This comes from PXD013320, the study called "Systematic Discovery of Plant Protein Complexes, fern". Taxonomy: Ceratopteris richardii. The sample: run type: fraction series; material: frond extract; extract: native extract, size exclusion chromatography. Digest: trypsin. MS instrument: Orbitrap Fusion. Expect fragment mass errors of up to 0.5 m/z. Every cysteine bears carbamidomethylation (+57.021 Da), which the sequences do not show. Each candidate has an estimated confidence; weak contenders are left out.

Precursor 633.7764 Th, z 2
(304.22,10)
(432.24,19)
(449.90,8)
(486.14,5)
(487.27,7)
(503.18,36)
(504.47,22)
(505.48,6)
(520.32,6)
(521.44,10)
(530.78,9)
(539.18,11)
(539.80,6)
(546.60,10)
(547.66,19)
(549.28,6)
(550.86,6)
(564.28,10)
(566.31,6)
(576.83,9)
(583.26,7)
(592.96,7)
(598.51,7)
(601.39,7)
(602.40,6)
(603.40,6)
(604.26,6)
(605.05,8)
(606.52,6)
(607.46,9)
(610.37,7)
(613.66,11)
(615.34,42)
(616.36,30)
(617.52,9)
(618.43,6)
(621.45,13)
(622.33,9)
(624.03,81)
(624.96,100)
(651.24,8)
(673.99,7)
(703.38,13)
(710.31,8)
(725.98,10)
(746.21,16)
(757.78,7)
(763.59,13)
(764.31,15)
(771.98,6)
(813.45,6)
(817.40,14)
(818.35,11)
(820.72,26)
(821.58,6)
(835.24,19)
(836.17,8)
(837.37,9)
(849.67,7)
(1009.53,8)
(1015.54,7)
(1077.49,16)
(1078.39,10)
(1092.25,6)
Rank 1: (ac)-M(ox)EMNSLAQER, fair, 80% or (ac)-MEM(ox)NSLAQER, speculative, 15%
Species: Ceratopteris richardii
Interpreted peaks for the first candidate:
p-H2O++: 624.96
y(4): 503.18
y(5): 616.36
b(7): 835.24
y(3): 432.24
b(6)-H2O: 746.21
y(9): 1077.49
b(6): 764.31
y(7): 817.40
y(6): 703.38
y(9)++: 539.18
y(2): 304.22
y(9) M+1: 1078.39
b(4): 564.28
y(5) M+1: 617.52
b(5): 651.24
b(7) M+1: 836.17
y(4)-NH3: 486.14